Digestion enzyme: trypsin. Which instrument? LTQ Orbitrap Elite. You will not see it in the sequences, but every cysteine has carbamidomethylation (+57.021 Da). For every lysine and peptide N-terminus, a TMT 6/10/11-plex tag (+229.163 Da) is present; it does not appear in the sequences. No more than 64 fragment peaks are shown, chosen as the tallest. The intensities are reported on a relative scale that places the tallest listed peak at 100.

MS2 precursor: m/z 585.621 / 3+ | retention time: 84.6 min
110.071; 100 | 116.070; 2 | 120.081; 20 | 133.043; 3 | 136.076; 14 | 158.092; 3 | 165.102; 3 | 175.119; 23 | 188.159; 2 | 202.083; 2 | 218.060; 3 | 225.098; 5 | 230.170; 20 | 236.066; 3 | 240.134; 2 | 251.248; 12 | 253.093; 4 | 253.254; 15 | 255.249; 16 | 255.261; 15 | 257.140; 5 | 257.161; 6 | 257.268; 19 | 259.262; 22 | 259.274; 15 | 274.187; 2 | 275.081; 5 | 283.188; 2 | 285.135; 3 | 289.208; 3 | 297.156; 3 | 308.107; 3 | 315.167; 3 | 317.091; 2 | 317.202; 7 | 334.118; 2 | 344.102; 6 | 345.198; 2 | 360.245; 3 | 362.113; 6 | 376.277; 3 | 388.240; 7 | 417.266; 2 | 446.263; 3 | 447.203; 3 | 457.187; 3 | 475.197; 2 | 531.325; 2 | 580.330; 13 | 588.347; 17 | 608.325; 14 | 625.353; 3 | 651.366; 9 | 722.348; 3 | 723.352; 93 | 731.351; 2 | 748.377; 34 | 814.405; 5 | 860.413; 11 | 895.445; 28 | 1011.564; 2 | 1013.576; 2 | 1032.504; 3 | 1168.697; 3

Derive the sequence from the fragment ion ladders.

In neutral form, the 3+ precursor at m/z 585.621 has a mass of 1753.841 Da.

y ladder from the C-terminus, baseline water + proton = 19.018:
y1 175.119: +156.101 = R
y2 274.187: +99.068 = V
y? 531.325: +257.138 = possibly R + T (order not shown)
y? 588.347: +57.022 = G
y? 748.377: +160.030 = C(+57.02)
y? 895.445: +147.068 = F
y? 1032.504: +137.059 = H
How far from the last y ion to MH+? 722.34 = a gap, not read here

b series read N-terminus first; origin at a proton (1.007):
b1 317.202: +316.195 = S with the terminal +229.16
b2 388.240: +71.038 = A
b4 608.325: +220.085 = possibly G + Y (order not shown)
b5 723.352: +115.027 = D
b6 860.413: +137.061 = H

From these steps alone: SA<220.085>DHFCG<257.138>VR.

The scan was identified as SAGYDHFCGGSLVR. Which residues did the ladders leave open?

220.085 = GY (calculated 220.085)
257.138 = GSL (calculated 257.138)
The peptide's calculated mass is 1753.841 Da.

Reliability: confident, 99%
Peak labels: y1 at 175.119, y2 at 274.187, y5 at 531.325, y6 at 588.347, y7 at 748.377, y8 at 895.445, y9 at 1032.504, b1 at 317.202, b2 at 388.240, b4 at 608.325, b5 at 723.352, b6 at 860.413, y1-NH3 at 158.092, y2-NH3 at 257.161, y7-NH3 at 731.351, a1 at 289.208, a2 at 360.245, a3 at 417.266, a4 at 580.330, internal GGS at 202.083, internal CG at 218.060, internal DH-CO at 225.098, internal DH at 253.093, internal HF-CO at 257.140, internal CGG at 275.081, internal HF at 285.135, internal FC at 308.107, internal GGSL at 315.167, internal CGGS at 362.113, immonium H at 110.071, immonium F at 120.081, immonium C(cam) at 133.043, immonium Y at 136.076, cleaved tag at 230.170